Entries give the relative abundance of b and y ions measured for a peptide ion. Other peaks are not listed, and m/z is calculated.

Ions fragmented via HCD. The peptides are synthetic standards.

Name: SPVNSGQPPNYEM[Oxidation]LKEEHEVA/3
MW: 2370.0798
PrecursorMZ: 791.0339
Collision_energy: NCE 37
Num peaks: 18
185.092 999 b2+
189.123 90 y2+
284.160 380 b3+
398.203 300 b4+
455.225 220 y4+
485.235 120 b5+
542.257 160 b6+
584.267 100 y5+
670.315 410 b7+
713.310 60 y6+
802.867 70 y13++
841.405 120 y7+
851.393 250 y14++
954.489 50 y8+
978.464 70 b10+
1101.525 60 y9+
1141.527 80 b11+
1230.567 70 y10+

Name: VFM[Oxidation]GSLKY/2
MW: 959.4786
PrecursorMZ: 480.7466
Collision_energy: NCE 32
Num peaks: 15
182.081 559 y1+
247.144 470 b2+
310.176 769 y2+
357.678 60 y6++
390.210 20 b7++
394.180 90 b3+
423.260 130 y3+
431.212 310 y7++
451.201 20 b4+
510.292 70 y4+
538.233 30 b5+
567.314 679 y5+
714.349 999 y6+
779.412 30 b7+
861.417 460 y7+

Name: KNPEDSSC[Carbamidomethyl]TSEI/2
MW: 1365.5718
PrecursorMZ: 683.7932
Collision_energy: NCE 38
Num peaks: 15
132.102 999 y1+
261.145 146 y2+
336.153 167 b6++
340.198 62 b3+
348.177 83 y3+
379.669 62 b7++
449.224 62 y4+
469.241 354 b4+
584.267 811 b5+
671.299 416 b6+
758.332 729 b7+
918.362 333 b8+
1019.410 125 b9+
1106.442 146 b10+
1235.484 83 b11+

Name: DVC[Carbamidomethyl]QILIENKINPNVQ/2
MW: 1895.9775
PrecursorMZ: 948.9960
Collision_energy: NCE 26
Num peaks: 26
147.076 210 y1+
215.103 70 b2+
246.145 210 y2+
360.188 30 y3+
375.133 220 b3+
457.241 999 y4+
503.192 490 b4+
571.283 220 y5+
607.316 10 b10++
616.276 629 b5+
720.879 20 b12++
729.360 420 b6+
769.406 40 b13++
812.462 70 y7+
842.444 220 b7+
875.961 190 b15++
891.483 20 y15++
926.505 200 y8+
971.487 60 b8+
1055.548 360 y9+
1085.530 20 b9+
1168.632 270 y10+
1281.716 250 y11+
1326.709 160 b11+
1394.800 40 y12+
1440.752 230 b12+

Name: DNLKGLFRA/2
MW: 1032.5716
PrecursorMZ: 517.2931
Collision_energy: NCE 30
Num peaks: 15
230.077 659 b2+
246.156 20 y2+
343.161 90 b3+
346.216 120 y6++
393.224 80 y3+
402.758 130 y7++
459.780 220 y8++
472.769 50 b8++
506.309 70 y4+
528.278 30 b5+
563.330 999 y5+
641.362 10 b6+
691.425 470 y6+
788.430 20 b7+
804.509 90 y7+

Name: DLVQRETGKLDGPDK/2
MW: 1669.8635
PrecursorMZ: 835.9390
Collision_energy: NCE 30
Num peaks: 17
147.113 50 y1+
229.118 100 b2+
359.193 150 y3+
416.214 999 y4+
531.241 200 y5+
628.336 100 b11++
644.325 150 y6+
705.373 50 b13++
721.884 150 y13++
741.389 50 b6+
762.886 699 b14++
778.426 450 y14++
842.437 50 b7+
1027.553 150 b9+
1140.637 100 b10+
1255.664 450 b11+
1312.686 50 b12+

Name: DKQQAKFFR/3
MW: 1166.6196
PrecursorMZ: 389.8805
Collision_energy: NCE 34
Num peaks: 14
175.119 999 y1+
235.132 20 y3++
244.129 80 b2+
299.179 20 y4++
322.187 250 y2+
334.698 40 y5++
398.727 20 y6++
462.756 80 y7++
469.256 639 y3+
526.804 280 y8++
597.351 140 y4+
668.388 140 y5+
796.446 30 y6+
924.505 20 y7+

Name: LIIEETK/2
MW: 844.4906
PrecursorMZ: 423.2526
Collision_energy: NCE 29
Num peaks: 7
147.113 310 y1+
227.175 200 b2+
248.160 240 y2+
377.203 130 y3+
506.246 190 y4+
619.330 999 y5+
732.414 200 y6+

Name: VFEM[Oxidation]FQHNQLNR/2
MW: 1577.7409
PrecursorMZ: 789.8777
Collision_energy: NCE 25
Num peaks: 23
175.119 260 y1+
247.144 220 b2+
289.162 230 y2+
376.187 140 b3+
402.246 180 y3+
523.222 150 b4+
528.770 60 y8++
530.305 150 y4+
602.288 589 y9++
644.347 579 y5+
666.809 999 y10++
670.291 70 b5+
740.344 619 y11++
798.349 90 b6+
909.465 430 y7+
935.408 190 b7+
1049.451 100 b8+
1056.533 340 y8+
1177.510 150 b9+
1203.569 60 y9+
1290.594 120 b10+
1332.611 120 y10+
1404.636 120 b11+

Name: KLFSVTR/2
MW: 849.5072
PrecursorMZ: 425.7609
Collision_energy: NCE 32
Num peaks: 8
175.119 180 y1+
242.186 40 b2+
276.167 30 y2+
375.235 40 y3+
389.255 10 b3+
462.267 250 y4+
609.336 999 y5+
722.420 639 y6+

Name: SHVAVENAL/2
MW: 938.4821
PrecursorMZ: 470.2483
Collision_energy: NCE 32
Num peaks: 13
132.102 629 y1+
203.139 260 y2+
225.098 589 b2+
312.161 90 b6++
317.182 20 y3+
324.167 719 b3+
369.182 30 b7++
395.204 999 b4+
404.701 50 b8++
494.272 979 b5+
623.315 789 b6+
737.358 759 b7+
808.395 260 b8+